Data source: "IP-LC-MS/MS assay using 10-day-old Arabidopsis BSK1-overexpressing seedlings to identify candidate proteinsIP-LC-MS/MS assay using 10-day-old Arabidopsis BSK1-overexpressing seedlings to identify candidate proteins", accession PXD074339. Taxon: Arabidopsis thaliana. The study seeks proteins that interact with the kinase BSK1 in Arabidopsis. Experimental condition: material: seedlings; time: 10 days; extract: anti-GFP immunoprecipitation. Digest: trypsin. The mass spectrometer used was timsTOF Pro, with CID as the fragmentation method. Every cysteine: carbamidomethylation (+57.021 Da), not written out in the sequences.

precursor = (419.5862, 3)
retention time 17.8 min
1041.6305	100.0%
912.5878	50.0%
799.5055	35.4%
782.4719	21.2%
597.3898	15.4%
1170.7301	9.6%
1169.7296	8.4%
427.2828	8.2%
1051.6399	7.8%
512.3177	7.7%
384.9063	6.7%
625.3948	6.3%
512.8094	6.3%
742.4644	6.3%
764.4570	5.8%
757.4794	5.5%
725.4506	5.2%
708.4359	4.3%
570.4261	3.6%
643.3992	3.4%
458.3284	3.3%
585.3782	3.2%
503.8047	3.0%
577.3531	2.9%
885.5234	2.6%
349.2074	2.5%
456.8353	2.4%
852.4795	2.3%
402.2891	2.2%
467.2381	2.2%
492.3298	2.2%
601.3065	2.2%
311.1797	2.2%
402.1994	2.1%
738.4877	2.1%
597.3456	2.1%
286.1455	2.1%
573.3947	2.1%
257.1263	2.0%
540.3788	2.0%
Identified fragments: 427.2828 (y3-NH3), 512.3177 (y9-H2O²⁺), 512.8094 (y9-NH3²⁺), 597.3898 (y5-NH3), 725.4506 (y6-NH3), 782.4719 (y7-NH3), 799.5055 (y7), 912.5878 (y8), 1041.6305 (y9), 1169.7296 (y10), 1170.7301 (y10 13C)
Assignment: SKEIGQGIIRR, probability 99%
Chemical formula: C53H97N19O16; Calculated monoisotopic mass: 1255.7361 Da; Mass error: +0.6 ppm; Matched intensity: 73%; Bond coverage: 4 of 10; Neutral mass: 1255.737 Da; Residues the ladder does not order: G5-R11